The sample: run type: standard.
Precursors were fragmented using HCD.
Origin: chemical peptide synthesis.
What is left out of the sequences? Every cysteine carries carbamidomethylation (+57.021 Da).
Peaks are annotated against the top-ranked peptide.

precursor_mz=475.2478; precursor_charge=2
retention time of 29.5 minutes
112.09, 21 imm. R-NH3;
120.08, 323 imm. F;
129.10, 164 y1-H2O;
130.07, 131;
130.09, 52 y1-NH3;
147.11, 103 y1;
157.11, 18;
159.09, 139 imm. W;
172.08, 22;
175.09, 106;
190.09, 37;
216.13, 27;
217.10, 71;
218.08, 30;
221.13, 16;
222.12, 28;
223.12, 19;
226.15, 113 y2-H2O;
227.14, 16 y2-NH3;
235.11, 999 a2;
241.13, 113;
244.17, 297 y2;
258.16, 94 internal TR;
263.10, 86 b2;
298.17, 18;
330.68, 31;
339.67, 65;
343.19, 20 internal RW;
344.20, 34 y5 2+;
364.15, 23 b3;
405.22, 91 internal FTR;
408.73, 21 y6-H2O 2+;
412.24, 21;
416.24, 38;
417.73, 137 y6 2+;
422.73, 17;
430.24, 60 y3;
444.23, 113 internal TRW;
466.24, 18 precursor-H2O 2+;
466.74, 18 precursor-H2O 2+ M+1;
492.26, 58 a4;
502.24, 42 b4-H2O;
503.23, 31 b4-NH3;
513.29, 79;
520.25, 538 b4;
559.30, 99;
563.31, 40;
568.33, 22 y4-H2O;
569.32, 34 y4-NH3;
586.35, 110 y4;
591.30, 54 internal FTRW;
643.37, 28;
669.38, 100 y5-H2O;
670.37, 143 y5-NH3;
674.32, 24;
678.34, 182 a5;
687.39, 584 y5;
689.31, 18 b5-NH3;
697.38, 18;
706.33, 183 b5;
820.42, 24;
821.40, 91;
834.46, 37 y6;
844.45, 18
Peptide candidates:
- DFTRWPK 99%
Modifications: none | Theoretical neutral mass: 948.4818 Da | Error: -0.7 ppm | Bond coverage: 6 of 6 | Stretches of unproven order: none